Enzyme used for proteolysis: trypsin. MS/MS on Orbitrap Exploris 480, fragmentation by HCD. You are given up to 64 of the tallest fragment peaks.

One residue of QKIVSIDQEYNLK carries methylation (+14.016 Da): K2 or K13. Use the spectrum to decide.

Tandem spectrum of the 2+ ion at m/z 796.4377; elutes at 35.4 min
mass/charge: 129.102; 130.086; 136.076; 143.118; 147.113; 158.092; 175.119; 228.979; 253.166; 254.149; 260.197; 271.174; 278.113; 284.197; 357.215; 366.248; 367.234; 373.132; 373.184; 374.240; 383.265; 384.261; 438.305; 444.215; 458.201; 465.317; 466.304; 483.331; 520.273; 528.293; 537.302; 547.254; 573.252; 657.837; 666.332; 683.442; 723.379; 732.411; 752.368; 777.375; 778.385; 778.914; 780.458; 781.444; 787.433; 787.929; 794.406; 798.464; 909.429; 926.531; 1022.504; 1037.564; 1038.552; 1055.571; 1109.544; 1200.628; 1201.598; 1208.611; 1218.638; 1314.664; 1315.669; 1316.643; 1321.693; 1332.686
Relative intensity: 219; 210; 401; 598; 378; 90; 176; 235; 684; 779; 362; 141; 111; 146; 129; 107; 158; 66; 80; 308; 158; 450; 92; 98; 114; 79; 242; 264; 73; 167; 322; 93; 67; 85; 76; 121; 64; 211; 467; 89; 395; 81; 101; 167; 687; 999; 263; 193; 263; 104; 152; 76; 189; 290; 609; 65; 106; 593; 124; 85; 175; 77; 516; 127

Localized to K2: QK(me)IVSIDQEYNLK. Checked against y9 at 1109.544, y10 at 1208.611 and y11 at 1321.693: K2 fits, no fit for K13.

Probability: 90%
Annotation: y1-H2O 129.102, y1-NH3 130.086, immonium Y 136.076, y1 147.113, b2-H2O 253.166, b2-NH3 254.149, y2 260.197, b2 271.174, YN internal 278.113, y3-NH3 357.215, b3-H2O 366.248, b3-NH3 367.234, y3 374.240, b3 384.261, b4-H2O 465.317, b4-NH3 466.304, b4 483.331, y4-NH3 520.273, b9^2+ 528.293, y4 537.302, b11-H2O^2+ 657.837, b6 683.442, b12^2+ 723.379, y12^2+ 732.411, y6-NH3 777.375, b7-H2O 780.458, b7-NH3 781.444, precursor-H2O^2+ 787.433, precursor-NH3^2+ 787.929, y6 794.406, b7 798.464, y7 909.429, b8 926.531, y8 1022.504, b9-H2O 1037.564, b9-NH3 1038.552, b9 1055.571, y9 1109.544, b10-H2O 1200.628, b10-NH3 1201.598, y10 1208.611, b10 1218.638, b11-H2O 1314.664, b11-NH3 1315.669, y11 1321.693, b11 1332.686